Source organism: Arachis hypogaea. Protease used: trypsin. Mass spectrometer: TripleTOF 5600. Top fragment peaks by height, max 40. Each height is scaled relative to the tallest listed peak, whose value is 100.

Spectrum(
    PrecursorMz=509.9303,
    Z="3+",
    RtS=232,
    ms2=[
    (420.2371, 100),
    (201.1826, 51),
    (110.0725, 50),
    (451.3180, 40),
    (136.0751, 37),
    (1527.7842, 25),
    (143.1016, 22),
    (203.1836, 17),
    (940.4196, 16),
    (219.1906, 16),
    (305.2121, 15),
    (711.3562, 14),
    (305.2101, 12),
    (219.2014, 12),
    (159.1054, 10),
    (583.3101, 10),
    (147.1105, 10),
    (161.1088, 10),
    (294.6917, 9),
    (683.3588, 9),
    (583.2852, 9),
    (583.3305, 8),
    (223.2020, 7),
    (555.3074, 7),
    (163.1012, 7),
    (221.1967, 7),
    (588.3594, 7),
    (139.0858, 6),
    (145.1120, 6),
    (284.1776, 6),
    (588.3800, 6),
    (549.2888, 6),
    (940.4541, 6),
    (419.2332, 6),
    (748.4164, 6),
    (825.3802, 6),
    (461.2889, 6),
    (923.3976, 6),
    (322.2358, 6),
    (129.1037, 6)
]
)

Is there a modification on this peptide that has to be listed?
Yes. To report: an iTRAQ 8-plex tag on the N-terminus and an iTRAQ 8-plex tag on K7.

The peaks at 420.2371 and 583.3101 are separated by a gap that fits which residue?
A gap of 163.0730 fits tyrosine (Y), residue mass 163.0633.

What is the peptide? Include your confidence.
[iTRAQ8plex]-DYQNDHK[iTRAQ8plex] (0.95)

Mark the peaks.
[(451.3180, "y1"), (588.3800, "y2"), (294.6917, "y2++"), (420.2371, "b1"), (583.3101, "b2"), (711.3562, "b3"), (940.4196, "b5"), (923.3976, "b5-NH3"), (555.3074, "a2"), (683.3588, "a3"), (110.0725, "imm. H"), (136.0751, "imm. Y"), (305.2121, "cleaved tag")]

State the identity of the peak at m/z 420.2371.
The peak at m/z 420.2371 is b1: the first residue (D), charge 1+.

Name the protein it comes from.
Mitochondrial outer membrane protein porin (Ahy_A03g010952, A0A445DP69), residues 81 to 87.

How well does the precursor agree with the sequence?
The deviation from the calculated m/z of 509.9386 is -16.2 ppm.

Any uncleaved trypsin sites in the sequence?
Missed cleavages: none.